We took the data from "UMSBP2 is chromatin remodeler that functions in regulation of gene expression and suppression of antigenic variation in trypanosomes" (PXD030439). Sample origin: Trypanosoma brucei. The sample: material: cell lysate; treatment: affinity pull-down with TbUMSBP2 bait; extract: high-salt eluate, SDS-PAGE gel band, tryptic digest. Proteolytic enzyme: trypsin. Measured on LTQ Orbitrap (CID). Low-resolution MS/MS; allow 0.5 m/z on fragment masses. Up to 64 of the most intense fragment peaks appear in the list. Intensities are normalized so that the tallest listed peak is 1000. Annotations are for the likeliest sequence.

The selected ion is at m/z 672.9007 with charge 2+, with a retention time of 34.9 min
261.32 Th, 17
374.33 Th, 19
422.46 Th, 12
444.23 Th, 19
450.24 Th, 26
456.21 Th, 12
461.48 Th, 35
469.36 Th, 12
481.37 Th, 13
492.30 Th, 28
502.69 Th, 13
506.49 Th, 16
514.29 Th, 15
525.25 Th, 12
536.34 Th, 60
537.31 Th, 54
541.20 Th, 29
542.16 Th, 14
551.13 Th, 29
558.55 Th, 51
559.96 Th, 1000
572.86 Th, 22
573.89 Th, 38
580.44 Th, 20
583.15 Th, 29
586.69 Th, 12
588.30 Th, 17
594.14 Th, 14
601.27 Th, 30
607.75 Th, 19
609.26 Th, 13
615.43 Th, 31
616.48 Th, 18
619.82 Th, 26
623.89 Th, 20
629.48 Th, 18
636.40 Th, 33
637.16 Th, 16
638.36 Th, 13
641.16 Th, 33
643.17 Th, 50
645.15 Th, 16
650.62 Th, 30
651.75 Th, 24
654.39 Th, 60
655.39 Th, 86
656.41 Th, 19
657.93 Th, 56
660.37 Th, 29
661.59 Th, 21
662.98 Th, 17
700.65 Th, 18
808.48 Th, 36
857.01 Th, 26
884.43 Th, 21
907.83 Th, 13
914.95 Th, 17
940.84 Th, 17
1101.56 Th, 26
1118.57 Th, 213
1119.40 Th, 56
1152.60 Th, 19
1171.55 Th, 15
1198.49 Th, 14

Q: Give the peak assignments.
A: {"y7+": 808.48, "y10+": 1118.57, "y10++": 559.96, "b5+": 537.31, "b8+": 884.43, "y10-NH3+": 1101.56, "y10+ isotope": 1119.40}

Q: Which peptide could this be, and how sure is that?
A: ILPNVYALSLNK (very strong, 99%)

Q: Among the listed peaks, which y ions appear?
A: y7 and y10.

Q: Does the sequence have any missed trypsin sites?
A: Zero.

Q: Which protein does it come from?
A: PUM-HD domain-containing protein (Tb11.01.6600, Q381T9), residues 46 to 57.

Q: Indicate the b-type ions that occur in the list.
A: b5 and b8.